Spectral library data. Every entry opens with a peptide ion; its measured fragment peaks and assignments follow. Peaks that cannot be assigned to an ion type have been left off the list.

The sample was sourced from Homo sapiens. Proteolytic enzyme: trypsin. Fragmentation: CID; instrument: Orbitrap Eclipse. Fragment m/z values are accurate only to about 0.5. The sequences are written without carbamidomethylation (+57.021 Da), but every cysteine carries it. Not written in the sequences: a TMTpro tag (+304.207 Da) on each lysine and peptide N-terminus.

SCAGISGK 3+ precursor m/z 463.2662
383.4	18	y5(2+)
392.2	24	b1
397.3	66	b5(2+)
440.8	100	b6(2+)
451.3	57	y1
452.2	17	y1 13C
499.0	16	y7(2+)
508.3	48	y2
509.3	9	y2 13C
577.4	6	y3-H2O
595.4	48	y3
596.4	7	y3 13C
623.3	5	b3
680.3	28	b4
681.3	7	b4 13C
765.4	6	y5
793.4	11	b5
Match confidence: firm, 98%

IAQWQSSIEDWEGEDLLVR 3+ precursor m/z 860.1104
274.2	8	y2
387.3	10	y3
418.4	10	b1
489.3	6	b2
500.4	7	y4
615.4	15	y5
617.4	20	b3
674.5	12	b9(2+)
681.0	7	y11(2+)
744.5	10	y6
801.4	44	y7
802.5	18	y7 13C
825.1	31	b11(2+)
889.7	25	b12(2+)
930.6	19	y8
931.6	26	b5
932.6	9	b5 13C
982.7	13	b14(2+)
1018.6	16	b6
1019.6	12	b6 13C
1040.1	15	b15(2+)
1087.6	9	b7-H2O or b16-H2O(2+)
1096.4	44	b16(2+)
1116.6	9	y9
1153.3	72	b17(2+)
1202.9	100	b18(2+)
1218.7	12	b8
1219.6	7	b8 13C
1231.7	10	y10
1232.6	8	y10 13C
1360.7	18	y11
1361.7	9	y11 13C
1462.8	9	b10
Match confidence: firm, 99%